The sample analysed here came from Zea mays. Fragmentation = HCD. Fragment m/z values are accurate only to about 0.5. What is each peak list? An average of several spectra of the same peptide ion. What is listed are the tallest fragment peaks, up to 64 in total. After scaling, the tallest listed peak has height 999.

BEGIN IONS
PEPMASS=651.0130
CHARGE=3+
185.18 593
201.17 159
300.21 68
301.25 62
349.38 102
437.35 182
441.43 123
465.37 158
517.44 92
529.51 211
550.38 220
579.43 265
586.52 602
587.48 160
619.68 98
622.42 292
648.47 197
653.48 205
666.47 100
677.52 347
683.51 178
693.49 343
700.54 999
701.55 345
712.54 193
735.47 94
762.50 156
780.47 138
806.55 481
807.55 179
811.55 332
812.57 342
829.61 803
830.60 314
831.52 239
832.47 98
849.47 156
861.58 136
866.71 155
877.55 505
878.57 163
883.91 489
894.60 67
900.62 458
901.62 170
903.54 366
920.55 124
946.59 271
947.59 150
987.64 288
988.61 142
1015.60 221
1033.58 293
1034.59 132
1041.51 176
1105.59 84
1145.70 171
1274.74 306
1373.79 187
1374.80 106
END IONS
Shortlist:
  AINAAHVEASSAENGIGLVK - high, 99%
Modified residues: none | Formula: C83H139N25O29 | Calculated monoisotopic mass: 1950.0171 Da | Explained intensity: 69% | Order not fixed by the main ion series: A1-I2, N3-A5, I16-K20
Explained peaks:
700.54 → y7
829.61 → y8
586.52 → y6
185.18 → b2
877.55 → b9
883.91 → y18^2
806.55 → b8
900.62 → y9
677.52 → b7
701.55 → y7 iso1
812.57 → y8-NH3
811.55 → y8-H2O
830.60 → y8 iso1
1274.74 → y13
1033.58 → b11-H2O
987.64 → y10
946.59 → b10-H2O
550.38 → a6
529.51 → y5
1373.79 → y14
807.55 → b8 iso1
683.51 → b14^2 or y7-NH3
1145.70 → y12
901.62 → y9 iso1
878.57 → b9 iso1
587.48 → y6 iso1
947.59 → b10-H2O iso1
988.61 → y10 iso1
1034.59 → b11-H2O iso1
441.43 → b5
1374.80 → y14 iso1
517.44 → b11-H2O^2
1105.59 → b12-NH3